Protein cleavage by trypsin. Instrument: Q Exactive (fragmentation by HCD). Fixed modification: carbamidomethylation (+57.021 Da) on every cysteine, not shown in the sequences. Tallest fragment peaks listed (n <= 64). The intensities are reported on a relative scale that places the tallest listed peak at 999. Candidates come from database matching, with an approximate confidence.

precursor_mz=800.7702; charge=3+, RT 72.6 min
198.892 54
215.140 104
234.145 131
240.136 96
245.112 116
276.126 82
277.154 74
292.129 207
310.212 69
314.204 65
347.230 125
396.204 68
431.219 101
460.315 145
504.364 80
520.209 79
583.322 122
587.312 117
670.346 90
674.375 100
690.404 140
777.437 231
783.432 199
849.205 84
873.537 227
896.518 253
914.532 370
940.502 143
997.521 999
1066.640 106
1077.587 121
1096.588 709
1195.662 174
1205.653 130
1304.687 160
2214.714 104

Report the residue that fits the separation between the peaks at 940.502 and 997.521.
A gap of 57.019 fits glycine (G), residue mass 57.021.

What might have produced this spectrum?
{"EKETVTIIYQVVGYSTELLSK": "99%"}

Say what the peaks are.
* 997.521 = y9
* 1096.588 = y10
* 914.532 = b8
* 896.518 = b8-H2O
* 777.437 = y7
* 292.129 = internal YQ
* 783.432 = b7-H2O
* 1195.662 = y11
* 460.315 = y4
* 940.502 = y8
* 690.404 = y6
* 234.145 = y2
* 1205.653 = b10
* 347.230 = y3
* 1077.587 = b9
* 587.312 = b5
* 215.140 = internal TI
* 431.219 = internal ETVT
* 240.136 = b2-H2O
* 670.346 = b6-H2O
* 277.154 = internal IY

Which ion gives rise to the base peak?
m/z 997.521, ion y9, the last 9 residues (GYSTELLSK), charge 1+.